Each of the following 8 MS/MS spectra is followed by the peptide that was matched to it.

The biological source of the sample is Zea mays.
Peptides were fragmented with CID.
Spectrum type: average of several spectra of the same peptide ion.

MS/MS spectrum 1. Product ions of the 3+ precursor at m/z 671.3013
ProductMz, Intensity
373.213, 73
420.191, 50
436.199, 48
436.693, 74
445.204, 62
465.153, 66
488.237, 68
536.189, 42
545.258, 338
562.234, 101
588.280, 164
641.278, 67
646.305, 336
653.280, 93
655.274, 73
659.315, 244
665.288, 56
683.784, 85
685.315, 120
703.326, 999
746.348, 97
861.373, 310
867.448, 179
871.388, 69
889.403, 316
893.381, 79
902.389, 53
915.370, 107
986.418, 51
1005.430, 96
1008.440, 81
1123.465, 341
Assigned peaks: 373.213 -> y3 +TPR, 488.237 -> y4 +D, 545.258 -> y5 +G, 646.305 -> y6 +T, 703.326 -> y7 +G, 889.403 -> y8 +W, 445.204 -> y8²⁺, 902.389 -> y18²⁺, 420.191 -> b5, 588.280 -> b7 +PA, 659.315 -> b8 +A, 746.348 -> b9 +S, 861.373 -> b10 +D, 1008.440 -> b11 +F, 1123.465 -> b12 +D, 562.234 -> b12²⁺, 655.274 -> b13²⁺ +W, 683.784 -> b14²⁺ +G, 685.315 -> y7-H2O, 871.388 -> y8-H2O, 436.199 -> y8-H2O²⁺, 436.693 -> y8-NH3²⁺, 986.418 -> y9-H2O, 893.381 -> y18-H2O²⁺, 665.288 -> precursor-H2O³⁺, 465.153 -> internal-SDFD
Sequence: AHPGGPAASDFDWGTGDTPR (99%)
Modified residues: none
Theoretical neutral mass: 2010.8820 Da
Share of listed intensity explained: 88%

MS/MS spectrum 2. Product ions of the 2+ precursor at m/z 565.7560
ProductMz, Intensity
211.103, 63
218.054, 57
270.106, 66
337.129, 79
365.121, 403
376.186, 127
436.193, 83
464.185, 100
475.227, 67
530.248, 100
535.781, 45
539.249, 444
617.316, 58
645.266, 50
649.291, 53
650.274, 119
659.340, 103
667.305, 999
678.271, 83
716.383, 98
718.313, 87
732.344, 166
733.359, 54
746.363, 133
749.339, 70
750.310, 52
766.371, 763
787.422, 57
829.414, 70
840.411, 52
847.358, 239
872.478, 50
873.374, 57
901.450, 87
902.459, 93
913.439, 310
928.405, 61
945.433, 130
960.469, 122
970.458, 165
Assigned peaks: 376.186 -> y3 +SNR, 539.249 -> y4 +Y, 667.305 -> y5 +Q, 766.371 -> y6 +V, 913.439 -> y7 +F, 970.458 -> y8 +G, 218.054 -> b2 +C[+57.0215]G, 365.121 -> b3 +F, 464.185 -> b4 +V, 649.291 -> y5-H2O, 650.274 -> y5-NH3, 749.339 -> y6-NH3, 337.129 -> a3, 436.193 -> a4
Sequence: C[+57.0215]GFVQYSNR (99%)
Modified residues: carbamidomethylation on C1
Theoretical neutral mass: 1129.4975 Da
Share of listed intensity explained: 63%

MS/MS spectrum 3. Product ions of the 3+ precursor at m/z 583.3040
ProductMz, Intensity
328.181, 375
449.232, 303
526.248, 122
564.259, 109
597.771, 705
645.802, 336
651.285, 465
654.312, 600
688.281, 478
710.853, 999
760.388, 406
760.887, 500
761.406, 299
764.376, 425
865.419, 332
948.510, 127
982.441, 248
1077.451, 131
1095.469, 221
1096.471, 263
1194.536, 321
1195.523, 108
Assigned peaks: 449.232 -> y3 +HHR, 564.259 -> y4 +D, 651.285 -> y5 +S, 764.376 -> y6 +I, 865.419 -> y7 +T, 1095.469 -> y9 +DD, 1194.536 -> y10 +V, 597.771 -> y10²⁺, 654.312 -> y11²⁺ +L, 710.853 -> y12²⁺ +I, 760.388 -> y13²⁺ +V, 328.181 -> b3 +DLV, 1077.451 -> y9-H2O, 645.802 -> y11-NH3²⁺, 760.887 -> y13²⁺ isotope, 1096.471 -> y9 isotope, 1195.523 -> y10 isotope
Sequence: DLVILVDDTISDHHR (99%)
Modified residues: none
Theoretical neutral mass: 1746.8901 Da
Share of listed intensity explained: 84%

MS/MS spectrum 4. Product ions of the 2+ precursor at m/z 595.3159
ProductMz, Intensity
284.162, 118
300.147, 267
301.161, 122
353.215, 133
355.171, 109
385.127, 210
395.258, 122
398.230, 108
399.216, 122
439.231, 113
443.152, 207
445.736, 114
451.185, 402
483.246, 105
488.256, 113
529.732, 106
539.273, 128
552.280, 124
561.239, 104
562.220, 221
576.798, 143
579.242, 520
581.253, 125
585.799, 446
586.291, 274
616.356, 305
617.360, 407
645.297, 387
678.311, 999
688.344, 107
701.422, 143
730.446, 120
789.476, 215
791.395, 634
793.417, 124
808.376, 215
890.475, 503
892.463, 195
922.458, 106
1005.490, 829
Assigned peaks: 451.185 -> y4, 579.242 -> y5 +Q, 678.311 -> y6 +V, 791.395 -> y7 +L, 890.475 -> y8 +V, 445.736 -> y8²⁺, 1005.490 -> y9 +D, 300.147 -> b3 +AID, 399.216 -> b4 +V, 561.239 -> y5-H2O, 562.220 -> y5-NH3, 586.291 -> precursor-H2O²⁺
Sequence: AIDVLVQSC[+57.0215]GK (99%)
Modified residues: carbamidomethylation on C9
Theoretical neutral mass: 1188.6173 Da
Share of listed intensity explained: 51%

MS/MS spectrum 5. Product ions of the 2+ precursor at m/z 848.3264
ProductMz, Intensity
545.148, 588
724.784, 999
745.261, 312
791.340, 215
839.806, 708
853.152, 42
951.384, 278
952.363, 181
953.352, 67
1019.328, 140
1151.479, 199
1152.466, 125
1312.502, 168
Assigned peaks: 791.340 -> y6, 951.384 -> y7 +C[+57.0215], 1151.479 -> y9 +SI, 724.784 -> y11²⁺ +HC[+57.0215], 545.148 -> b4, 745.261 -> b6 +SI, 1019.328 -> b8 +C[+57.0215]N, 839.806 -> precursor-NH3²⁺, 1152.466 -> y9 isotope
Sequence: C[+57.0215]SHC[+57.0215]SIC[+57.0215]NNC[+57.0215]VER (90%)
Modified residues: carbamidomethylation on C1, carbamidomethylation on C4, carbamidomethylation on C7 and carbamidomethylation on C10
Theoretical neutral mass: 1694.6382 Da
Share of listed intensity explained: 89%

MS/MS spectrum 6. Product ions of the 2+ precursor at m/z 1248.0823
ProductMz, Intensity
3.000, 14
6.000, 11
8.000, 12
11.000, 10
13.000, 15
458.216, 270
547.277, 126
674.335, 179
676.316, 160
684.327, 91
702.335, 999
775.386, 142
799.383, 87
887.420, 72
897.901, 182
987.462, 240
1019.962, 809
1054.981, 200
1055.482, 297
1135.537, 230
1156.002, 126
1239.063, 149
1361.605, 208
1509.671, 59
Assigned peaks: 547.277 -> y5, 676.316 -> y6 +E, 775.386 -> y7 +V, 1361.605 -> y13, 1054.981 -> y20²⁺, 1156.002 -> y22²⁺ +SD, 458.216 -> b5, 702.335 -> b7 +PF, 799.383 -> b8 +P, 987.462 -> b10 +ST, 684.327 -> b7-H2O, 674.335 -> a7, 1239.063 -> precursor-H2O²⁺, 1055.482 -> y20²⁺ isotope
Sequence: ALSDAPFPSTFPSDASEVEDSVAR (90%)
Modified residues: none
Theoretical neutral mass: 2494.1500 Da
Share of listed intensity explained: 70%

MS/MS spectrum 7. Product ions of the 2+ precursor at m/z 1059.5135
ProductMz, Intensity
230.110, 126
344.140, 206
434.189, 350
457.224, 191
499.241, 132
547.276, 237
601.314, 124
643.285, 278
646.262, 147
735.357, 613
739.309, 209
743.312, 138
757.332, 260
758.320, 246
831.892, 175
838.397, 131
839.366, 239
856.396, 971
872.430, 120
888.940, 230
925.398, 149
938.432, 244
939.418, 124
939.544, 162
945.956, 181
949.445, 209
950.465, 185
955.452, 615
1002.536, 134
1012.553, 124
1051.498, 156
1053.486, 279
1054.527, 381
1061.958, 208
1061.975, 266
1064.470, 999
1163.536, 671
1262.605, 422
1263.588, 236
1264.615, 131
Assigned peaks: 434.189 -> y4, 547.276 -> y5 +L, 735.357 -> y7 +ST, 949.445 -> y9 +DV, 1064.470 -> y10 +D, 1163.536 -> y11 +V, 1262.605 -> y12 +V, 344.140 -> b3 +DLD, 457.224 -> b4 +I, 643.285 -> b6 +GE, 757.332 -> b7 +N, 856.396 -> b8 +V, 955.452 -> b9 +V, 1054.527 -> b10 +V, 739.309 -> b7-H2O, 839.366 -> b8-NH3, 938.432 -> b9-NH3, 1263.588 -> y12 isotope
Sequence: DLDIGENVVVDDVSTLDSGR (99%)
Modified residues: none
Theoretical neutral mass: 2117.0124 Da
Share of listed intensity explained: 67%

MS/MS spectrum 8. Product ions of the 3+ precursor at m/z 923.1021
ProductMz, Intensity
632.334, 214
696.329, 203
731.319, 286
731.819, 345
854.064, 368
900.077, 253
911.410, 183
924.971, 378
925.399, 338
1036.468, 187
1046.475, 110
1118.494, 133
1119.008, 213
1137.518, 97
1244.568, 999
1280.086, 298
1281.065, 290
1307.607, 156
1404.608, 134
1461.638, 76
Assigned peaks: 632.334 -> y5, 1046.475 -> y11, 1404.608 -> y15, 1461.638 -> y16 +G, 731.319 -> y16²⁺, 1036.468 -> y22²⁺, 1244.568 -> y26²⁺, 1280.086 -> y27²⁺ +A, 696.329 -> b7, 1118.494 -> b11-H2O, 1137.518 -> b25-H2O²⁺, 731.819 -> y16²⁺ isotope
Sequence: AHAPGVYPDDLVAGPSSSGGAGGDRDVDK (90%)
Modified residues: none
Theoretical neutral mass: 2766.2845 Da
Share of listed intensity explained: 59%